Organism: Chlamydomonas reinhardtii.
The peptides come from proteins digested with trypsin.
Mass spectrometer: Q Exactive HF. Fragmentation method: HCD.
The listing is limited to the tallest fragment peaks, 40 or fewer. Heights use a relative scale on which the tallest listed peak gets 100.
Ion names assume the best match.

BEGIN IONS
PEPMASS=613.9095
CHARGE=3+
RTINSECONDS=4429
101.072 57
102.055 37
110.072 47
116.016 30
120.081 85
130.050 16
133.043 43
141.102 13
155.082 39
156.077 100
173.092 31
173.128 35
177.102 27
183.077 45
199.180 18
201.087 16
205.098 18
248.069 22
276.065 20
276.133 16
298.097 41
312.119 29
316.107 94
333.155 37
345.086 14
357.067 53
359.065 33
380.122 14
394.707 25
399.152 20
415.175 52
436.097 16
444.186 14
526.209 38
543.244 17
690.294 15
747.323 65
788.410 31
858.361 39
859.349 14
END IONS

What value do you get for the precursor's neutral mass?
In daltons, 1838.707, from (m/z − 1.00728) × 3.

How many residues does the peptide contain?
Length: 15 residues.

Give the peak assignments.
156.077,y1 +H
316.107,y2 +C[Carbamidomethyl]
415.175,y3 +V
747.323,y6 +GFQ
201.087,b2 +EA
298.097,y2-H2O
526.209,y4-NH3
858.361,y7-NH3
183.077,b2-H2O
312.119,b3-H2O
399.152,b4-H2O
102.055,a1
173.092,a2
177.102,GF-CO internal
205.098,GF internal
248.069,SC[Carbamidomethyl] internal
276.065,C[Carbamidomethyl]D internal
276.133,FQ internal
333.155,QGF internal
436.097,C[Carbamidomethyl]DC[Carbamidomethyl] internal
101.072,immonium Q
110.072,immonium H
120.081,immonium F
133.043,immonium C(cam)

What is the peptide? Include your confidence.
- EAESC[Carbamidomethyl]DC[Carbamidomethyl]LQGFQVC[Carbamidomethyl]H | 0.99

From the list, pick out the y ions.
y1, y2, y3 and y6.